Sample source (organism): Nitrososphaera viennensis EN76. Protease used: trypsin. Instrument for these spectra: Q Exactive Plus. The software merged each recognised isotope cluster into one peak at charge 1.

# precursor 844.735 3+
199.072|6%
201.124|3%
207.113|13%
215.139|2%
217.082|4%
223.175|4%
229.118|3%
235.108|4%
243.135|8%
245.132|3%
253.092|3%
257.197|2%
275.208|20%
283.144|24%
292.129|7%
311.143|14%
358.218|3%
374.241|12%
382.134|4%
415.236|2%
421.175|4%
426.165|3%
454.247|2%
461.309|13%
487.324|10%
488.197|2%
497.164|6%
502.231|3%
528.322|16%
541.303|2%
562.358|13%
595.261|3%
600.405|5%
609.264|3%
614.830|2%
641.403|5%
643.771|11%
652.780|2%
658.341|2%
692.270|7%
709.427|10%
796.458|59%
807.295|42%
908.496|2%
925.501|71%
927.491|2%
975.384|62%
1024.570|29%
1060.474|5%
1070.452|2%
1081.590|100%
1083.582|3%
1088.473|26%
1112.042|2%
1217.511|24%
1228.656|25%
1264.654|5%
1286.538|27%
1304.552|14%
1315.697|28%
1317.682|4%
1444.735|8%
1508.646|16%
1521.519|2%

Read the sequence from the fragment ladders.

Neutral mass 2531.183 Da (precursor m/z 844.735, 3+).

Reading from the C-terminal end, the y series starts at water plus a proton (19.018):
y2 275.208: +256.190 = maybe K + K
y4 461.309: +186.101 = a gap (could be S + V, in either order)
y5 562.358: +101.049 = T
y6 709.427: +147.069 = F
y7 796.458: +87.031 = S
y8 925.501: +129.043 = E
y9 1024.570: +99.069 = V
y10 1081.590: +57.020 = G
y11 1228.656: +147.066 = F
y12 1315.697: +87.041 = S
y13 1444.735: +129.038 = E
End of the y ladder to MH+: 1087.46 = residues left unassigned

b ions: N-terminus first, starting mass one proton (1.007):
b2 311.143: +310.136 = a gap (could be F + Y, in either order)
b3 426.165: +115.022 = D
b5 692.270: +266.105 = a gap (could be E + H, in either order)
b6 807.295: +115.025 = D
b8 975.384: +168.089 = a gap (could be A + P, in either order)
b9 1088.473: +113.089 = L/I
b10 1217.511: +129.038 = E
b11 1304.552: +87.041 = S
b13 1508.646: +204.094 = a gap (could be F + G, in either order)

What the steps support is {310.136}D{266.105}D{168.089}LESFGVESFT{186.101}{256.190}; they leave the rest open. Each L may be isoleucine.

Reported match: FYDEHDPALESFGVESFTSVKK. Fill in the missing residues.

The gap of 310.136 is FY, calculated 310.132.
The gap of 266.105 is EH, calculated 266.102.
The gap of 168.089 is PA, calculated 168.090.
The gap of 186.101 is SV, calculated 186.100.
The gap of 256.190 is KK, calculated 256.190.
Peptide mass: 2531.186 Da (calculated).

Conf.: 0.99
Marked peaks:
* 275.208 = y2
* 461.309 = y4
* 562.358 = y5
* 709.427 = y6
* 796.458 = y7
* 925.501 = y8
* 1024.570 = y9
* 1081.590 = y10
* 541.303 = y10^2
* 1228.656 = y11
* 614.830 = y11^2
* 1315.697 = y12
* 658.341 = y12^2
* 1444.735 = y13
* 311.143 = b2
* 426.165 = b3
* 692.270 = b5
* 807.295 = b6
* 975.384 = b8
* 488.197 = b8^2
* 1088.473 = b9
* 1217.511 = b10
* 609.264 = b10^2
* 1304.552 = b11
* 652.780 = b11^2
* 1508.646 = b13
* 257.197 = y2-H2O
* 454.247 = y8-H2O^2
* 1070.452 = b9-H2O
* 1286.538 = b11-H2O
* 643.771 = b11-H2O^2
* 283.144 = a2
* 1060.474 = a9
* 199.072 = internal-ES-H2O
* 201.124 = internal-VE-CO
* 207.113 = internal-SF-CO
* 215.139 = internal-LE-CO
* 217.082 = internal-ES
* 229.118 = internal-VE
* 235.108 = internal-SF
* 243.135 = internal-LE
* 253.092 = internal-HD
* 292.129 = internal-SFG
* 382.134 = internal-DEH
* 421.175 = internal-ESFG
* 497.164 = internal-DEHD